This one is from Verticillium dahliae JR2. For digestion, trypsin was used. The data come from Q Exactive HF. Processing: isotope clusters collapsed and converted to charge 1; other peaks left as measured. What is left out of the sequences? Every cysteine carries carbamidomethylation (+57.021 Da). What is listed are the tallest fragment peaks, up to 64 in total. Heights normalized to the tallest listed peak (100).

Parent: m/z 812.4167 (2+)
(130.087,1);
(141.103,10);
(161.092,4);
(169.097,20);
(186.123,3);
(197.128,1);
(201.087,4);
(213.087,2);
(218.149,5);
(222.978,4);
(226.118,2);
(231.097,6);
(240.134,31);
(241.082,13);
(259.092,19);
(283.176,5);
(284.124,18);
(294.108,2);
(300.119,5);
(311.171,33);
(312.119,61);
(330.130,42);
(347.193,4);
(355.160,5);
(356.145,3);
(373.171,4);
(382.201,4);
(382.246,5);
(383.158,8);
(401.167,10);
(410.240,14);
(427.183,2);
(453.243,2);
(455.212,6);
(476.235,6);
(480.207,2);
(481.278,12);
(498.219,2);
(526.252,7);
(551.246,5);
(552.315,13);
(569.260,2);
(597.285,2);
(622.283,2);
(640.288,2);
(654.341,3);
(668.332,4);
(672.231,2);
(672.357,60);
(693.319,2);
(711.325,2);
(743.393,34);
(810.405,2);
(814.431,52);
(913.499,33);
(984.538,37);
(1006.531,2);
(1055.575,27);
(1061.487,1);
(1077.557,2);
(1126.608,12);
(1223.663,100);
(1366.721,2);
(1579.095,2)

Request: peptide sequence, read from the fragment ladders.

The precursor's neutral mass is 1622.819 Da, given m/z 812.4167 and charge 2+.

y series, read from the C-terminus, beginning at water plus a proton (19.018):
y2 218.149: +199.131 = a gap that may be A + K (this step gives no order)
y3 347.193: +129.044 = E
y4 476.235: +129.042 = E
y6 672.357: +196.122 = a gap that may be P + V (this step gives no order)
y7 743.393: +71.036 = A
y8 814.431: +71.038 = A
y9 913.499: +99.068 = V
y10 984.538: +71.039 = A
y11 1055.575: +71.037 = A
y12 1126.608: +71.033 = A
y13 1223.663: +97.055 = P
From: last y ion; to: whole peptide (MH+); difference: 400.16 = a gap of unknown composition

Here is the b series, read from the N-terminus and starting from a proton (1.007):
b2 259.092: +258.085 = a mass that would fit E + E
b3 330.130: +71.038 = A
b4 401.167: +71.037 = A
b5 498.219: +97.052 = P
b6 569.260: +71.041 = A
b7 640.288: +71.028 = A
b8 711.325: +71.037 = A
b9 810.405: +99.080 = V

Result: [258.085 Da]AAPAAAVAA[196.122 Da]EE[199.131 Da], incomplete where a mass is shown.

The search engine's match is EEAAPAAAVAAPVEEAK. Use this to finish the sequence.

258.085: EE, 258.085 by calculation
196.122: PV, 196.121 by calculation
199.131: AK, 199.132 by calculation
Peptide mass: 1622.815 Da (calculated).

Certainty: confident, 99%
Explained peaks: 218.149 [y2]; 347.193 [y3]; 476.235 [y4]; 672.357 [y6]; 743.393 [y7]; 814.431 [y8]; 913.499 [y9]; 984.538 [y10]; 1055.575 [y11]; 1126.608 [y12]; 1223.663 [y13]; 259.092 [b2]; 330.130 [b3]; 401.167 [b4]; 498.219 [b5]; 569.260 [b6]; 640.288 [b7]; 711.325 [b8]; 810.405 [b9]; 130.087 [y1-NH3]; 654.341 [y6-H2O]; 241.082 [b2-H2O]; 312.119 [b3-H2O]; 383.158 [b4-H2O]; 480.207 [b5-H2O]; 551.246 [b6-H2O]; 622.283 [b7-H2O]; 693.319 [b8-H2O]; 231.097 [a2]; 373.171 [a4]; 141.103 [AP-CO internal]; 169.097 [AP internal]; 197.128 [PV internal]; 201.087 [EA internal]; 240.134 [AAP internal]; 311.171 [AAPA internal]; 410.240 [PAAAV internal]; 455.212 [PVEE internal]; 481.278 [PAAAVA internal]; 526.252 [PVEEA internal]